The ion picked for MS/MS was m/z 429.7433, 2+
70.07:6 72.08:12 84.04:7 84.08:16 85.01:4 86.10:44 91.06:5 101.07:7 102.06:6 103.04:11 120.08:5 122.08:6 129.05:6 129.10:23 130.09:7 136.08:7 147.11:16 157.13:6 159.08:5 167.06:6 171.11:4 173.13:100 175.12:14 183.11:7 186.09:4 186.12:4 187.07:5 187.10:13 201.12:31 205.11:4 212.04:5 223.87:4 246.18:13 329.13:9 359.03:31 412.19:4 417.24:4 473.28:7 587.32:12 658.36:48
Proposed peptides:
#1 SIANAQVR | 0.98
PTMs: none; Molecular formula: C35H63N13O12; Monoisotopic mass: 857.4719 Da; Precursor mass error: +0.2 ppm; Explained intensity: 55%; Backbone bonds with an ion: 4 of 7; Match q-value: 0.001; Source protein: tRNA-aminoacylation cofactor ARC1 (ARC1, P46672); Protein positions: 369-376; Neutral mass: 857.472 Da; Termini: one end was not made by the enzyme
Annotation: 175.12 (y1), 473.28 (y4), 587.32 (y5), 658.36 (y6), 201.12 (b2), 183.11 (b2-H2O), 173.13 (a2), 186.09 (internal AN), 72.08 (imm. V), 84.04 (imm. Q-NH3), 86.10 (imm. L/I), 101.07 (imm. Q)

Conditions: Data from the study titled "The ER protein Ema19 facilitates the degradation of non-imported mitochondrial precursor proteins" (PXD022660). Species in the dataset: Chlamydomonas reinhardtii and Saccharomyces cerevisiae. Sample conditions: material: cell lysate; medium: full medium with 2% glucose; extract: GFP-Trap co-immunoprecipitation, on-bead tryptic digest. Digestion: trypsin. Data were collected on Q Exactive HF. The software merged each recognised isotope cluster into one peak at charge 1.